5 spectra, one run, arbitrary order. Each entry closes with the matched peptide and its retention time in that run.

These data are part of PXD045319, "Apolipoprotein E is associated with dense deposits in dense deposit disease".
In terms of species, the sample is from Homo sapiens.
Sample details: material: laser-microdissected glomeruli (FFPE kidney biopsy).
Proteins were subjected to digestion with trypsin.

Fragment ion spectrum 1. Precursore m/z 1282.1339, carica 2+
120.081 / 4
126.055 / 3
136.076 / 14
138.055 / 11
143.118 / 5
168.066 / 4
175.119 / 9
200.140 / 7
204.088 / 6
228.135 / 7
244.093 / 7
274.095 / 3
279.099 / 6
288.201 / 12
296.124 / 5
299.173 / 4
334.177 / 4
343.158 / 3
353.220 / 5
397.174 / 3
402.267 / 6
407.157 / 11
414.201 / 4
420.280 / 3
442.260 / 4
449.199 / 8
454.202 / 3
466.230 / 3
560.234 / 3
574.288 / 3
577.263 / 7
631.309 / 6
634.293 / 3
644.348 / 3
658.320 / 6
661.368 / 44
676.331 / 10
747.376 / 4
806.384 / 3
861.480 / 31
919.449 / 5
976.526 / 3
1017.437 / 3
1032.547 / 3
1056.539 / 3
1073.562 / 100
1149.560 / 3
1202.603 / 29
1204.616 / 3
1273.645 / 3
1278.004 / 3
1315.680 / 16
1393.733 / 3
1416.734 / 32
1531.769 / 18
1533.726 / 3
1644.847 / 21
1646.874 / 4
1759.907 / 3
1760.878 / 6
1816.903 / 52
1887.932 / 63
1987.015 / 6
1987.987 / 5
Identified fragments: 120.081 = Imm-F; 136.076 = Imm-Y; 143.118 = a2; 175.119 = y1; 200.140 = internal QV-CO; 228.135 = internal QV; 244.093 = internal DQ; 279.099 = internal YD; 288.201 = y2; 299.173 = internal QVA; 334.177 = b3; 407.157 = internal YDQ; 414.201 = internal DQVA; 449.199 = b4; 560.234 = b5-NH3; 577.263 = b5; 644.348 = y5-NH3; 658.320 = b6-H2O; 661.368 = y5; 676.331 = b6; 747.376 = b7; 861.480 = y7; 976.526 = y8; 1056.539 = y9-NH3; 1073.562 = y9; 1202.603 = y10; 1315.680 = y11; 1416.734 = y12; 1531.769 = y13; 1644.847 = y14; 1816.903 = y16; 1887.932 = y17; 1987.015 = y18
Possible identities:
1) GIYDQVAGDLDTLEPDSLPFELR | near certain
Eluted at 82.2 min

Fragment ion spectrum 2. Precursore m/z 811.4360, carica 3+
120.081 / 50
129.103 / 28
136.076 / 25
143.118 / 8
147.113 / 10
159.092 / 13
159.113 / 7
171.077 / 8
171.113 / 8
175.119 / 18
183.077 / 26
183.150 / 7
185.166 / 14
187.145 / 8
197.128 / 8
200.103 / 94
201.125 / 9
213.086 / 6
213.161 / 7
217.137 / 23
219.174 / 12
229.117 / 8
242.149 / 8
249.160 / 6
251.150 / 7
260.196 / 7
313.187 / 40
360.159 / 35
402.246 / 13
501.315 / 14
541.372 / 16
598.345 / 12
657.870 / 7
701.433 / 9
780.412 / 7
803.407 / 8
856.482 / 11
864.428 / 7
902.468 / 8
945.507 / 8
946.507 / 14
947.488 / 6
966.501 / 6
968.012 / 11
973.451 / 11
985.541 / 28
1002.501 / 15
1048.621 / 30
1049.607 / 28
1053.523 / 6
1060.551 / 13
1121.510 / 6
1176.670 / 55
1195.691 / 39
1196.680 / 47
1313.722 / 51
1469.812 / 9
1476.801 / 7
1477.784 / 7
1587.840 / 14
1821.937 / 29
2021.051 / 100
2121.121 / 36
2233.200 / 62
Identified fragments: 120.081 = Imm-F; 136.076 = Imm-Y; 175.119 = y1; 183.077 = b2-NH3; 185.166 = internal LV-CO; 200.103 = b2; 201.125 = internal SI; 213.161 = internal LV; 242.149 = internal QL; 313.187 = b3; 402.246 = y3; 501.315 = y4; 701.433 = y6; 966.501 = b17^2; 1048.621 = y9; 1060.551 = y18^2; 1176.670 = y10; 1313.722 = y11; 1476.801 = y12; 1587.840 = y13-NH3; 2021.051 = y17; 2233.200 = y19
Possible identities:
1) AQLVSITDQYHQSFLTVVLNR | near certain
Eluted at 68.4 min

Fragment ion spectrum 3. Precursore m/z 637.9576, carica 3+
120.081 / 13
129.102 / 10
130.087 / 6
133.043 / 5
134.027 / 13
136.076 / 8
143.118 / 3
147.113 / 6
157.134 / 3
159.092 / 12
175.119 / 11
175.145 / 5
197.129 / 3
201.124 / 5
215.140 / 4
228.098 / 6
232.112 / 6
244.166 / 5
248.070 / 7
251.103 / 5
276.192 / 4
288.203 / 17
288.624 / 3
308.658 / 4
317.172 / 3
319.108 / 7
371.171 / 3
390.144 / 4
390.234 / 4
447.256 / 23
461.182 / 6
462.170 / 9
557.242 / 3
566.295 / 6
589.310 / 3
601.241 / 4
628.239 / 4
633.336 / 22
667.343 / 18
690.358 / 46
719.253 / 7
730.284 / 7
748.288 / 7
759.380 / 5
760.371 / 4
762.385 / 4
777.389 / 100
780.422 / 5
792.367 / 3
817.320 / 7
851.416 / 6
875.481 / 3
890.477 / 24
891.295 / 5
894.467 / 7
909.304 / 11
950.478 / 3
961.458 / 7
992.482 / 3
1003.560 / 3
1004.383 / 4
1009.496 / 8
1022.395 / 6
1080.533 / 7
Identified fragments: 133.043 = a1; 136.076 = Imm-Y; 175.119 = y1; 232.112 = a2; 288.203 = y2; 462.170 = b4; 557.242 = internal PC[+57.0215]LAD; 566.295 = y4; 667.343 = y5; 719.253 = b6; 780.422 = y6; 894.467 = y7; 1009.496 = y8; 1080.533 = y9
Possible identities:
1) C[+57.0215]VSDPC[+57.0215]LADNITYDIR | near certain
Eluted at 47.1 min

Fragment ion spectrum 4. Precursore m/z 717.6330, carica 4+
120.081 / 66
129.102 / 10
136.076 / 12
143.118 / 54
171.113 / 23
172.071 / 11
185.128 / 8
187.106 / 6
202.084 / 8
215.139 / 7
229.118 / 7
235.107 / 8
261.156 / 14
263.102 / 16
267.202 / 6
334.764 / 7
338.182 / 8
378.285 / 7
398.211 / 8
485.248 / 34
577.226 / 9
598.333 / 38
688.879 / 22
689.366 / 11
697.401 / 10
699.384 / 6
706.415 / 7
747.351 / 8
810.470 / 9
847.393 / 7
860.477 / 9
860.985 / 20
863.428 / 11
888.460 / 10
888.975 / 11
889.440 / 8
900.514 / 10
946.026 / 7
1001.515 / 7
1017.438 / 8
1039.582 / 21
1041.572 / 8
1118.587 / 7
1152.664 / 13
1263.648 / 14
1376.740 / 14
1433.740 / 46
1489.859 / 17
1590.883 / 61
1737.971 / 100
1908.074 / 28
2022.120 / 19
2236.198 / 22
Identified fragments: 120.081 = Imm-F; 129.102 = y1-H2O; 143.118 = a2; 171.113 = b2; 172.071 = internal NG; 202.084 = internal SN; 215.139 = internal TL; 229.118 = internal LD; 261.156 = y2; 338.182 = internal LSH; 398.211 = y3; 485.248 = y4; 598.333 = y5; 688.879 = y12^2; 697.401 = y6; 810.470 = y7; 860.477 = y15-H2O^2; 860.985 = y15-NH3^2; 946.026 = y17-NH3^2; 1039.582 = y9; 1118.587 = y20^2; 1152.664 = y10; 1376.740 = y12; 1489.859 = y13; 1590.883 = y14; 1737.971 = y15; 1908.074 = y17; 2022.120 = y18; 2236.198 = y20
Possible identities:
1) GISNM[+15.9949]LDVNGLFTLSHITQLVLSHNK | near certain
Eluted at 87.5 min

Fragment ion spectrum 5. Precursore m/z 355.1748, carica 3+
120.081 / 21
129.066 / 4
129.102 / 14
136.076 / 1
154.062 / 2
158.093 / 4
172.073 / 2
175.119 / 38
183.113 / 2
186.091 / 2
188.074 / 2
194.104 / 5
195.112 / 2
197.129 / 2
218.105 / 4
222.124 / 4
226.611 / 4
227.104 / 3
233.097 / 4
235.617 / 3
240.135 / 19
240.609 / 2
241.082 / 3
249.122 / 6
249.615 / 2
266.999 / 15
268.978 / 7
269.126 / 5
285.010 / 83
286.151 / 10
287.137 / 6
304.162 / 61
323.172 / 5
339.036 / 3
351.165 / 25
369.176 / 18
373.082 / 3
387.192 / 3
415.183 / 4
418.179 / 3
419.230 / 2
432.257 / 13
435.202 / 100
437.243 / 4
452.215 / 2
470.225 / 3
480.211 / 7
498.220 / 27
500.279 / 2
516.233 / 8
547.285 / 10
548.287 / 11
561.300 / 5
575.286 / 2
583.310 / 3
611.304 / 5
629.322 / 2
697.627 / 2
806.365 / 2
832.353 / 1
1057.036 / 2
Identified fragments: 158.093 = y1-NH3; 175.119 = y1; 218.105 = y3^2; 240.135 = b2-H2O; 249.615 = b4-H2O^2; 286.151 = y2-H2O; 287.137 = y2-NH3; 304.162 = y2; 369.176 = b3-H2O; 387.192 = b3; 418.179 = y3-NH3; 435.202 = y3; 498.220 = b4-H2O; 516.233 = b4; 548.287 = y4; 611.304 = b5-H2O; 629.322 = b5; 806.365 = y6
Possible identities:
1) EKEELMER | near certain
Eluted at 11.1 min